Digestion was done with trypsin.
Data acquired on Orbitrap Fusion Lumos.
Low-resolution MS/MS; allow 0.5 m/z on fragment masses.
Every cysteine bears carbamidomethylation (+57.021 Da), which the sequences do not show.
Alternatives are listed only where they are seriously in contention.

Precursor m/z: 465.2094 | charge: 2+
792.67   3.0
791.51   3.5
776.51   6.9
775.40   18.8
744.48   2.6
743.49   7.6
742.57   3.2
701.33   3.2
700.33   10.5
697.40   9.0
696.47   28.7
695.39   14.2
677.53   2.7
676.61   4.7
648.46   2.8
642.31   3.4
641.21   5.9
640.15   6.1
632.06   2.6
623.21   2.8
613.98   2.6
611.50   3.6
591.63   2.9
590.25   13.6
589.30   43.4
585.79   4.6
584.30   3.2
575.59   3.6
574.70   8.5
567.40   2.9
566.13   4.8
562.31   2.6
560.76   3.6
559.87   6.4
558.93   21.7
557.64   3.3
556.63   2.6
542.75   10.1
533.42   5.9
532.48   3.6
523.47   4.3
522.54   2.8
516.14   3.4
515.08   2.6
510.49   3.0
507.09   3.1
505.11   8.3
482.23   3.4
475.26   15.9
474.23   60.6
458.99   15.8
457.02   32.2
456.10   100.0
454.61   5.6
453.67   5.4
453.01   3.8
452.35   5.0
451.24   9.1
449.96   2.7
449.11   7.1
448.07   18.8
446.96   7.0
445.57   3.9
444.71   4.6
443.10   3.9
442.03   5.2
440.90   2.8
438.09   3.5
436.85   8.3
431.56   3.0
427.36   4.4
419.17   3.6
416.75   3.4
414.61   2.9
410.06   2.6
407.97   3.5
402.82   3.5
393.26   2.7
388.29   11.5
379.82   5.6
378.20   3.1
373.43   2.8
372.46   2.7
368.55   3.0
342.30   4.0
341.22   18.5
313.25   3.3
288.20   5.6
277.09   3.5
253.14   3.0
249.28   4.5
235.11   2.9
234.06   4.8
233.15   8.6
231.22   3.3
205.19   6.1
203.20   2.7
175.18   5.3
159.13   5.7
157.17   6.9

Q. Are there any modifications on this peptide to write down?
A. No, none.

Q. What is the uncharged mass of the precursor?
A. A neutral mass of 928.404 Da follows from (m/z − 1.00728) × 2.

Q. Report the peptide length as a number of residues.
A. It contains 8 residues.

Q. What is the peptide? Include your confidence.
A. GPWDPSDR
Est. probability: 99%

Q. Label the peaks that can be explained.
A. y1 (175.18), y4 (474.23), y5 (589.30), y6 (775.40), y6(2+) (388.29), y7(2+) (436.85), b3 (341.22), y1-H2O (157.17), a3 (313.25), parent-H2O(2+) (456.10), immonium W (159.13), y4 M+1 (475.26), y5 M+1 (590.25), y6 M+1 (776.51)

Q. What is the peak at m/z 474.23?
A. What appears at m/z 474.23 is y4, namely the last 4 residues (PSDR), charge 1+.

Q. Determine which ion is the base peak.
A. m/z 456.10 is identified as parent-H2O(2+), representing the whole peptide after loss of water.